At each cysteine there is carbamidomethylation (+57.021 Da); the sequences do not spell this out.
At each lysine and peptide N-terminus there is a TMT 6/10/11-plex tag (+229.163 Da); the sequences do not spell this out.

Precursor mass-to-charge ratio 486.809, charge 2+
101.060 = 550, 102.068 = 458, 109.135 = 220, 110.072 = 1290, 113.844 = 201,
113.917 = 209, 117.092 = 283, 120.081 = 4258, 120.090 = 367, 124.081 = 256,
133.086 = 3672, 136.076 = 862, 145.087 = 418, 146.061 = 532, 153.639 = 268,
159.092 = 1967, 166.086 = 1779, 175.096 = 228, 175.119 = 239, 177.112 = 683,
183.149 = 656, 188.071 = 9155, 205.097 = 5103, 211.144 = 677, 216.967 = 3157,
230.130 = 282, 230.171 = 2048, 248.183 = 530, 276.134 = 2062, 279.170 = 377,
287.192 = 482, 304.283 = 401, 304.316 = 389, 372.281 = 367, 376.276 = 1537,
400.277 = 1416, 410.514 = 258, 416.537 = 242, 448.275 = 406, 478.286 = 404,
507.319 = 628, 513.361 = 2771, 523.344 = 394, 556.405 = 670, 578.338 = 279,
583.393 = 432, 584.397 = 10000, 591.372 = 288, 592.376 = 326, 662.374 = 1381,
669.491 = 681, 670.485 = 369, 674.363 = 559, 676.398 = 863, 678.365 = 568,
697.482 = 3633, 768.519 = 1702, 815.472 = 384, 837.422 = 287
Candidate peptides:
* GILAIAW (near certain, 98%)
Calculated monoisotopic mass: 971.6007 Da
Matched intensity: 44%
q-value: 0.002
Protein: Protein transport protein Sec31A (Sec31a, Q9Z2Q1)
Location: 262-268
Taxon: Rattus norvegicus
Termini: one end was not made by the enzyme
Annotated peaks: b4 (584.397) | y1 (205.097) | b5 (697.482) | b3 (513.361) | y2 (276.134) | tag ion (230.171) | imm(W) (159.092) | b6 (768.519) | b2 (400.277) | a5 (669.491) | a4 (556.405) | b1 (287.192) | a2 (372.281)

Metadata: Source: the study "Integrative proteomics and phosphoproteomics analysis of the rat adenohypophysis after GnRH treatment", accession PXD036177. The material is from Rattus norvegicus. The sample: material: adenohypophysis; multiplexed conditions: negative control and GnRH (gonadorelin) treated. Peptides were produced with trypsin as the protease. Run on Q Exactive HF, fragmented with HCD.